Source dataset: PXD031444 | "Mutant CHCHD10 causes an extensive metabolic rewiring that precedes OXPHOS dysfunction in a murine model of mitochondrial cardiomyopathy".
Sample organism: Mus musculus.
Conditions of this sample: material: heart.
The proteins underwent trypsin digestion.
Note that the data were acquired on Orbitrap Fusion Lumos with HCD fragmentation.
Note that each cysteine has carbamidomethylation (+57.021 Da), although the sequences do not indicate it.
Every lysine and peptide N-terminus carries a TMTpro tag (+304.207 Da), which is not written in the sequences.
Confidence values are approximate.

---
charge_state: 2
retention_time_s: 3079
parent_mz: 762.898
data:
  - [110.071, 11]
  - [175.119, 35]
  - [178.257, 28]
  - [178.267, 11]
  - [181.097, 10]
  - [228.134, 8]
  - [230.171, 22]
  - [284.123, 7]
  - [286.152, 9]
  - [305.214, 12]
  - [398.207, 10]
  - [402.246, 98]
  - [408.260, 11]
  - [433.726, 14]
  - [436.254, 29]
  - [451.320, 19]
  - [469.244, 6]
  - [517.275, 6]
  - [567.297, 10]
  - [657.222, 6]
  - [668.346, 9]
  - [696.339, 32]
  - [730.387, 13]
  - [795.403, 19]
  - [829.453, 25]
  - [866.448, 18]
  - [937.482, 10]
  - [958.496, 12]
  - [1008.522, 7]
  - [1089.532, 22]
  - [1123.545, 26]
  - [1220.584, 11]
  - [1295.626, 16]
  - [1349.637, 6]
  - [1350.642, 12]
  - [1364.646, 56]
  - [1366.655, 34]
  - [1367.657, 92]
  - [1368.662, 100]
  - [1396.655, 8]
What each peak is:
mz,ion
175.119,y1 +R
402.246,y3 +VQ
517.275,y4 +D
730.387,y7 +AAA
829.453,y8 +V
958.496,y9 +E
1089.532,y10 +M
436.254,b1 +M
567.297,b2 +M
696.339,b3 +E
795.403,b4 +V
866.448,b5 +A
937.482,b6 +A
1008.522,b7 +A
1123.545,b8 +D
286.152,y2-17
408.260,a1
668.346,a3
228.134,VQ internal
305.214,cleaved tag
Best candidate: MMEVAAADVQR
P(correct): 0.99
Runners-up: n/a
PTMs: only the fixed ones; Matched intensity: 46%; Bonds covered: 9 of 10; From protein: Cytosolic non-specific dipeptidase (Cndp2, Q9D1A2); Organism: Mus musculus; Precursor neutral mass: 1523.781 Da